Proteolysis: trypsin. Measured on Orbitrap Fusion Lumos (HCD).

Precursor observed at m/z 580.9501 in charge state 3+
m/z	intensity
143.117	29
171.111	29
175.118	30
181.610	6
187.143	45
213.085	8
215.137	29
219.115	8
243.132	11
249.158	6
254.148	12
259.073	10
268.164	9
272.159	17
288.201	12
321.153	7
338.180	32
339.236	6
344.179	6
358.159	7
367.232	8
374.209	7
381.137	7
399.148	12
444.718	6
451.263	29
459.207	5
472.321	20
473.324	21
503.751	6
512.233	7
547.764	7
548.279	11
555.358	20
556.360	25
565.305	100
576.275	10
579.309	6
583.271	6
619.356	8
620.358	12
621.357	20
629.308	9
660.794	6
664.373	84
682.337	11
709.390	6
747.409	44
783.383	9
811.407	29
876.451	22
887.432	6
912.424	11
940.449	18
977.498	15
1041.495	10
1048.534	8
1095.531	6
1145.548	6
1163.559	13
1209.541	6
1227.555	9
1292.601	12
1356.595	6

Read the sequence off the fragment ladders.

The precursor ion at m/z 580.9501 carries charge 3+, so its neutral mass is 1739.828 Da.

Start at 19.018 (water plus a proton) and follow the y series from the C-terminus:
y1 175.118: +156.100 = R
y2 338.180: +163.062 = Y
y3 451.263: +113.083 = L/I
y4 565.305: +114.042 = N
y5 664.373: +99.068 = V
y6 811.407: +147.034 = M(+15.99)
y7 940.449: +129.042 = E
y8 1041.495: +101.046 = T
y ion 1227.555: +186.060 = a mass that would fit W, or A + D, or E + G
y ion 1356.595: +129.040 = E
From the last y ion up to MH+: 384.24 = residues left unassigned

Stepping through the b ions from the N-terminus, beginning from a proton (1.007):
b2 171.111: +170.104 = a mass that would fit A + V, or G + L/I
b3 272.159: +101.048 = T
b ion 629.308: +357.149 = residues left unassigned

Joining the ladders at b 272.159 and y 1356.595: 113.09 = L/I
Joining the ladders at b 629.308 and y 1227.555: 115.02 = D
Joining the ladders at b 629.308 and y 1041.495: 71.04 = A

The steps fix [gap 170.104]TLEDATEM(ox)VNLYR, where a mass stands for residues that they leave open. Each L may be isoleucine.

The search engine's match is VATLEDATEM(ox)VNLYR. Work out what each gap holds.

170.104 Da is VA, whose residues add up to 170.106.
The whole peptide comes to 1739.840 Da, against 1739.828 measured.

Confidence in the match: almost certain
Fragment annotation: [(143.117, "a2"), (171.111, "b2"), (175.118, "y1"), (187.143, "int(TL-CO)"), (215.137, "int(TL)"), (243.132, "int(LE)"), (254.148, "b3-H2O"), (272.159, "b3"), (321.153, "y2-NH3"), (338.180, "y2"), (344.179, "int(TLE)"), (358.159, "int(LED)"), (367.232, "b4-H2O"), (451.263, "y3"), (459.207, "int(TLED)"), (547.764, "y9-H2O(2+)"), (548.279, "y4-NH3"), (565.305, "y4"), (629.308, "b6"), (664.373, "y5"), (682.337, "b7-H2O"), (747.409, "y6-CH4SO"), (783.383, "b8-H2O"), (811.407, "y6"), (876.451, "y7-CH4SO"), (912.424, "b9-H2O"), (940.449, "y7"), (977.498, "y8-CH4SO"), (1041.495, "y8"), (1048.534, "y9-CH4SO"), (1163.559, "y10-CH4SO"), (1209.541, "y10-H2O"), (1227.555, "y10"), (1292.601, "y11-CH4SO"), (1356.595, "y11")]